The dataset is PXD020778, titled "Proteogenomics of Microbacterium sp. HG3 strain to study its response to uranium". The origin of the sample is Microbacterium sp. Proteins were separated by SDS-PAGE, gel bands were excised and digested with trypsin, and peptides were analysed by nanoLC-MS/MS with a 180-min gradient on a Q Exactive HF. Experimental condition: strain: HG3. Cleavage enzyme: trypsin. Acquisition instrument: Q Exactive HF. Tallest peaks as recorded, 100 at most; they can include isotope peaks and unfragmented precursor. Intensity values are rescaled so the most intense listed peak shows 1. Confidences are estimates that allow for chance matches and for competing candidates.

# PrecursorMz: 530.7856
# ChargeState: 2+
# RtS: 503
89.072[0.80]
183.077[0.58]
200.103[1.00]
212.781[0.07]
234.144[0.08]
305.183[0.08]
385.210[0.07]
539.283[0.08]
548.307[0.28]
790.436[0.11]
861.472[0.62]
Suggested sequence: AQAELAATASK
Probability: 99%
PTMs: none
Chemical formula: C44H77N13O17
Calculated mass: 1059.5560 Da
Mass error: +0.6 ppm
Intensity explained: 75%
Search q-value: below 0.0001
Protein: Polyribonucleotide nucleotidyltransferase (pnp, A0AAJ5SH08)
Residues the ladder does not order: A1-Q2, E4-L5, A6-T8, S10-K11
Peak assignments:
234.144 → y2+
305.183 → y3+
548.307 → y6+
790.436 → y8+
861.472 → y9+
200.103 → b2+
183.077 → b2-NH3+
385.210 → int(AELA)